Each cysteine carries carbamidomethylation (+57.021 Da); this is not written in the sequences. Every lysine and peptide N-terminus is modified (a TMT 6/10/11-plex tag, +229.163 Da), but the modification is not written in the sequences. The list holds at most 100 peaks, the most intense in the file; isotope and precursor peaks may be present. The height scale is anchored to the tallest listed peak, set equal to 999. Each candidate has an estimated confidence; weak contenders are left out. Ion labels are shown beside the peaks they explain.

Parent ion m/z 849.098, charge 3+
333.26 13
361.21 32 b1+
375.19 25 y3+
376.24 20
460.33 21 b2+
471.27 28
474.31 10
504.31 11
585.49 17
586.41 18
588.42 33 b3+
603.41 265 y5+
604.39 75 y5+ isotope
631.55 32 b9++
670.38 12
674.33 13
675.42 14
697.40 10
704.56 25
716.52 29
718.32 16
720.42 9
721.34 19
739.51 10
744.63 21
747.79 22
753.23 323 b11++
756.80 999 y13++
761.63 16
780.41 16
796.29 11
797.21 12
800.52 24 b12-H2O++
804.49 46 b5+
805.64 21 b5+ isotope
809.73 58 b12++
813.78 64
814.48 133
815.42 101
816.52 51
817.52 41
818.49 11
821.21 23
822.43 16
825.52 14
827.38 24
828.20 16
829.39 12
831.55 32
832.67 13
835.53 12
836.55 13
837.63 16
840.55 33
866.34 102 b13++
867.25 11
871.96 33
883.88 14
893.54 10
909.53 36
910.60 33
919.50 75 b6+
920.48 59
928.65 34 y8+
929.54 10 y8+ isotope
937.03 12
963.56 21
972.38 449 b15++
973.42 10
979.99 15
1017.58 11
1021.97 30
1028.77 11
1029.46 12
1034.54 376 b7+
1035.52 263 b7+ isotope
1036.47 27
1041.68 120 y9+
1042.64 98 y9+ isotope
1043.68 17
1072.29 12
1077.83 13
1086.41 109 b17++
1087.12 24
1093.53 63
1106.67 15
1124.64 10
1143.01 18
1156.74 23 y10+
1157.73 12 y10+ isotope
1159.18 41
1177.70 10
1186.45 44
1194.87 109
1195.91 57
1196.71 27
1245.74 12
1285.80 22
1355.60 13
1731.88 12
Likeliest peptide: MVQSEDDARQDIIPDVEISR
Confidence in the match: 99%
Other candidates: nothing close
Elemental formula: C103[13C]4H178N29[15N]O39S
Theoretical neutral mass: 2544.2693 Da
Matched intensity: 66%
Cleavages seen: 13 of 19
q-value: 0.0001
Protein: MAP kinase-activating death domain protein (MADD, Q8WXG6)
Taxon: Homo sapiens
Neutral mass: 2544.272 Da
Order taken from the database: S4-E5, A8-R9, P14-D15, V16-E17, I18-R20

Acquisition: Species of origin: Homo sapiens. Conditions of this sample: run type: fraction series; strain: Jurkat; material: cells; health: T-cell acute lymphoblastic leukemia cell line; time: 4 hours; tmt channels: vehicle (DMSO) x3, ALV1 1 µM, ALV2 1 µM; fraction: 10. The proteins underwent trypsin digestion. Instrument = Orbitrap Fusion Lumos; fragmentation = CID. Low-resolution MS/MS; allow 0.5 m/z on fragment masses.